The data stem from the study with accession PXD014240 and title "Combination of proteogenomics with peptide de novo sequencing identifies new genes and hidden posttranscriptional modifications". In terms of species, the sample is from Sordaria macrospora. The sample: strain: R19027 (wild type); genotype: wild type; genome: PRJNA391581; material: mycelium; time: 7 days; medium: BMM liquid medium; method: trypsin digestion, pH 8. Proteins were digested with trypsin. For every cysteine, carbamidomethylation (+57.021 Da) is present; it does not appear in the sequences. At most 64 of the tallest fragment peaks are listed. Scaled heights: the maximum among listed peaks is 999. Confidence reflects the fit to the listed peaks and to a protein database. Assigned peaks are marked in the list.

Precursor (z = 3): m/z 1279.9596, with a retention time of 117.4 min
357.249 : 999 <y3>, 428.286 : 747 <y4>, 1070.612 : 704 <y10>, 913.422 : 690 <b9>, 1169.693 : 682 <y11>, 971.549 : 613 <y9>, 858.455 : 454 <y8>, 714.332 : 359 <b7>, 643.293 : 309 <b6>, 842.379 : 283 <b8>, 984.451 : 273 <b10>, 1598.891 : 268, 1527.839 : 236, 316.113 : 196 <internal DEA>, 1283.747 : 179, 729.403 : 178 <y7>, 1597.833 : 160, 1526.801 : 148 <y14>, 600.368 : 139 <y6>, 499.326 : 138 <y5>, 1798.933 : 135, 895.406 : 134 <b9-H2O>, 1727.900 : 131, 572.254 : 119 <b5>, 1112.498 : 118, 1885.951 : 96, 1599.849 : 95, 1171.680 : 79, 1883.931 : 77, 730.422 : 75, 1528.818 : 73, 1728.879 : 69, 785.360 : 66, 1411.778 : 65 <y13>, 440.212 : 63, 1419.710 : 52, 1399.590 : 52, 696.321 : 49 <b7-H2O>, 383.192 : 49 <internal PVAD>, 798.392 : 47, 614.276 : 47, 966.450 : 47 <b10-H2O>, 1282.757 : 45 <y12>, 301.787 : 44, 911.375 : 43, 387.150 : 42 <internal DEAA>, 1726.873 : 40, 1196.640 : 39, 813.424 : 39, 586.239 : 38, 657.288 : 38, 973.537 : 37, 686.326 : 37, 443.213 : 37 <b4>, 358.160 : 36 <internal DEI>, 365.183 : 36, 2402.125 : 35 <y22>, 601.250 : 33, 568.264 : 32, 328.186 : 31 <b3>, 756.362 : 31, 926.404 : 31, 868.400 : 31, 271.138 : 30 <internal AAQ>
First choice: DIVDEAAQAAQGPVADSWESAEADEIVVIEETAAPIK
Chance of being right: 0.99
Modified residues: none
Formula: C166H261N41O63
Precursor mass error: +2.3 ppm
Intensity explained: 74%
Protein match: EDC4-like protein pdc1 beta-propeller domain-containing protein (SMACR_04128, A0A8S8ZG54)
Precursor neutral mass: 3836.857 Da